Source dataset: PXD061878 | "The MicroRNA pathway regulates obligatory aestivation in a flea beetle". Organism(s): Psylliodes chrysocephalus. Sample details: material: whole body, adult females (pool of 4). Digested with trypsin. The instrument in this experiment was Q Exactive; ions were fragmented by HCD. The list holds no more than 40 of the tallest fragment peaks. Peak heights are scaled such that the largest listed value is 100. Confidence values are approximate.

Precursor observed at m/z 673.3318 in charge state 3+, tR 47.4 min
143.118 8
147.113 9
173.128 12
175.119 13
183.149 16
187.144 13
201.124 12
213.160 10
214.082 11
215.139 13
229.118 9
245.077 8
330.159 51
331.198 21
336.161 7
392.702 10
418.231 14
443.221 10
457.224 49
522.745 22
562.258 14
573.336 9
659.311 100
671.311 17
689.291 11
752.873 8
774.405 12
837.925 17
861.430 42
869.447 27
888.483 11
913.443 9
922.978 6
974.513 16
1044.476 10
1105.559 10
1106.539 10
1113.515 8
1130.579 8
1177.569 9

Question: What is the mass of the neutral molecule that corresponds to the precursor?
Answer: Evaluating 3 × (m/z − 1.00728) gives 2016.974 Da.

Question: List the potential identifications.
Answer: {"[Acetyl]-SFKEHLEMISLNESPSK": 0.99}

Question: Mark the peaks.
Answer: 147.113 [y1]; 331.198 [y3]; 418.231 [y4]; 774.405 [y7]; 861.430 [y8]; 974.513 [y9]; 1105.559 [y10]; 671.311 [b5]; 336.161 [b5(2+)]; 392.702 [b6(2+)]; 913.443 [b7]; 457.224 [b7(2+)]; 1044.476 [b8]; 522.745 [b8(2+)]
Probable second peptide in the scan: MDSGANITIDEPLPGSNER, charge 3, m/z 672.65; its peaks: 175.119 [y1]; 562.258 [y5]; 659.311 [y6]; 689.291 [b7]; 869.447 [y8]; 1113.515 [y10]